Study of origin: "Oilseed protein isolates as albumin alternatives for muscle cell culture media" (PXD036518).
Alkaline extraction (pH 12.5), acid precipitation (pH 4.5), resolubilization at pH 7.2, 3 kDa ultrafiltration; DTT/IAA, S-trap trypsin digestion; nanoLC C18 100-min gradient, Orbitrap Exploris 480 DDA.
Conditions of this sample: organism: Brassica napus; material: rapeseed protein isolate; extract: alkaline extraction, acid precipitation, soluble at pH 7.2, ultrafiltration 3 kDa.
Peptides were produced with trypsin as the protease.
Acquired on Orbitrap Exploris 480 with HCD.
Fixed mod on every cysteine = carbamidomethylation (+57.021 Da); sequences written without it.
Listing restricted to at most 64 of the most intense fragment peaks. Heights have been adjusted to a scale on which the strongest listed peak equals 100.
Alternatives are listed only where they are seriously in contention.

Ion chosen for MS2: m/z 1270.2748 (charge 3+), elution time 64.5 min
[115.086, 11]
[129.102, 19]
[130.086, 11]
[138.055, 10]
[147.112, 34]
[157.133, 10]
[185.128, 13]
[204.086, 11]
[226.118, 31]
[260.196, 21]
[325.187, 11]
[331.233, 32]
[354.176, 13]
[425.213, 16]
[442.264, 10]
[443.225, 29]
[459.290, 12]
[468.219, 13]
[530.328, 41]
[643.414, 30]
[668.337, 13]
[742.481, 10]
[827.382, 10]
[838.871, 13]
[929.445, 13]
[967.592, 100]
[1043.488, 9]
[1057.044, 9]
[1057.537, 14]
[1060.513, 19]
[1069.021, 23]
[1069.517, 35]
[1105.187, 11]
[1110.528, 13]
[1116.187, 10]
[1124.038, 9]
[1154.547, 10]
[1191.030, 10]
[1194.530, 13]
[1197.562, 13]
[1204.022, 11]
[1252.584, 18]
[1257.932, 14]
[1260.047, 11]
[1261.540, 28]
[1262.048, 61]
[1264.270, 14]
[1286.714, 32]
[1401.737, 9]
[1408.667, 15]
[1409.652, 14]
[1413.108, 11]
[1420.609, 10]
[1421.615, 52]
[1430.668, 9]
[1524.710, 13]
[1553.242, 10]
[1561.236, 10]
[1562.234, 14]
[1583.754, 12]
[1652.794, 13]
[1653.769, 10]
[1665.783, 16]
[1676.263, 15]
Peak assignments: y1-H2O (129.102), y1-NH3 (130.086), y1 (147.112), a2 (157.133), b2 (185.128), y2 (260.196), internal PQV (325.187), y3 (331.233), internal PQQ (354.176), y4-NH3 (442.264), y4 (459.290), internal PQQN (468.219), y5 (530.328), y6 (643.414), y7 (742.481), y9 (967.592), prec-H2O+++ (1264.270), y12 (1286.714), y13 (1401.737)
Best hit: LAGN[Deamidated]NPQGGFGGPQQQQPQQNM[Oxidation]LN[Deamidated]GFDPQVLAQALK
Probability correct: 0.15
Not ruled out: LAGNN[Deamidated]PQGGFGGPQQQQPQQNM[Oxidation]LN[Deamidated]GFDPQVLAQALK (0.15); LAGNNPQGGFGGPQQQQPQQN[Deamidated]M[Oxidation]LN[Deamidated]GFDPQVLAQALK (0.10); LAGN[Deamidated]NP[Oxidation]QGGFGGPQQQQPQQNMLN[Deamidated]GFDPQVLAQALK (0.05)
These differ only in where the modification sits.